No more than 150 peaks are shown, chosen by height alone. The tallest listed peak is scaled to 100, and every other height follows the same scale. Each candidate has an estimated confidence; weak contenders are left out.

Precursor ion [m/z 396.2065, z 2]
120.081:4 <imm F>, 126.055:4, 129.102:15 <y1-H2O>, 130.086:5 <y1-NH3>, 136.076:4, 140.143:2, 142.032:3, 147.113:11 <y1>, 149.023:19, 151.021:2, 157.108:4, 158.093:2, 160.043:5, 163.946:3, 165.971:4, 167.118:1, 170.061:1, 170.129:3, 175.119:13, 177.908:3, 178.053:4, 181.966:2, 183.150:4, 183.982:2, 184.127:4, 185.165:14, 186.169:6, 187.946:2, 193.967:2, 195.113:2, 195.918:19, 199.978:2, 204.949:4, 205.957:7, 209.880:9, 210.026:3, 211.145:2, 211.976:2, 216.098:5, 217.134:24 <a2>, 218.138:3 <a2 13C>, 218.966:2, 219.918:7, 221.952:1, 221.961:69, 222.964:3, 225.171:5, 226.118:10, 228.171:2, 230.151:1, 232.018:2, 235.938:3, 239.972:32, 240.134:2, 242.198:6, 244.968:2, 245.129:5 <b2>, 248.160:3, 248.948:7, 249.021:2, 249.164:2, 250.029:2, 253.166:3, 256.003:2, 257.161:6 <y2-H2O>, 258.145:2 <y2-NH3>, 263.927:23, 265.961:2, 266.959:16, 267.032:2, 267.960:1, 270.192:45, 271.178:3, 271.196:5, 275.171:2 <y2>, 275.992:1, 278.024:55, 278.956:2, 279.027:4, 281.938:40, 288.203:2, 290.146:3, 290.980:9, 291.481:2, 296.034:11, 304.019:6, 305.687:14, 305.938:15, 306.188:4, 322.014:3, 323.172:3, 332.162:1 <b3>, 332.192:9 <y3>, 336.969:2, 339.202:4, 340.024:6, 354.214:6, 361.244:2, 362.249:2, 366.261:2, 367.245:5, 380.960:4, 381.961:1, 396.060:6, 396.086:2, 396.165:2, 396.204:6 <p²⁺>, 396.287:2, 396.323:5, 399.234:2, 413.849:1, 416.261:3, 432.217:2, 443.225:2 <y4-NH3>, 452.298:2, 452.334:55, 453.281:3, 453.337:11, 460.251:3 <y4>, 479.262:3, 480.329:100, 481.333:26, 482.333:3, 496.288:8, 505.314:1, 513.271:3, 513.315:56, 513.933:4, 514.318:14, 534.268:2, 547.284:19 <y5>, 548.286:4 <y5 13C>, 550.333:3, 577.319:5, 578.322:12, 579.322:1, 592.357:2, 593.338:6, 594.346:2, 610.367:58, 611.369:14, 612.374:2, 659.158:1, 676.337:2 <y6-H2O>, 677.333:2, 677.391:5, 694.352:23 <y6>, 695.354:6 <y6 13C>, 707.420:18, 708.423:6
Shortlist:
- PFSQGQK [likely]
Measured neutral mass: 790.398 Da

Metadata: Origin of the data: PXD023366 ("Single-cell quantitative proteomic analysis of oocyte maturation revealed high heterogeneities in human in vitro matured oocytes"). Derived from Homo sapiens. Recorded for this sample: material: oocyte (single cell); time: germinal vesicle stage; treatment: none (immature). Cleaved with trypsin. Spectra were acquired by HCD fragmentation; the instrument was Q Exactive HF.